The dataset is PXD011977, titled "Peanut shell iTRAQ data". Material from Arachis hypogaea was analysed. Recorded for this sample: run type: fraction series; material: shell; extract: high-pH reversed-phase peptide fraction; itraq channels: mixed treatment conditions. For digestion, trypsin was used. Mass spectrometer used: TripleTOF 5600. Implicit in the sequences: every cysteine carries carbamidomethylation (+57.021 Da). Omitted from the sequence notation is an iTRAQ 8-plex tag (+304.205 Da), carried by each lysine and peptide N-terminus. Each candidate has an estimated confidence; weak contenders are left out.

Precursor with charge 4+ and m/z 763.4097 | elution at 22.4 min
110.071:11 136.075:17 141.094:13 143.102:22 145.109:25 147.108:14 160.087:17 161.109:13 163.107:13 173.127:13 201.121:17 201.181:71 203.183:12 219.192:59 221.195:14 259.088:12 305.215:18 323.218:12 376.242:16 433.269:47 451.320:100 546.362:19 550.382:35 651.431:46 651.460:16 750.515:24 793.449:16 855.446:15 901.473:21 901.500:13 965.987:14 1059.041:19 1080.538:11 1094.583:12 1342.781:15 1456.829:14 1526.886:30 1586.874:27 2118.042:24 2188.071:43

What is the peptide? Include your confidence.
QIVQNLRGENESEEEGAIVTVK
How sure: near certain
Lower-ranked matches: none found

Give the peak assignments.
451.32: y1
433.27: b1
651.43: y3
2188.07: b17
550.38: y2
750.52: y4
901.47: b13²⁺
1059.04: b16²⁺
546.36: b2
305.22: tag ion
793.45: b11²⁺
1342.78: b9
965.99: b14²⁺
1456.83: b10

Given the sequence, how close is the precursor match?
The calculated m/z is 763.4199, so the error is -13.4 ppm.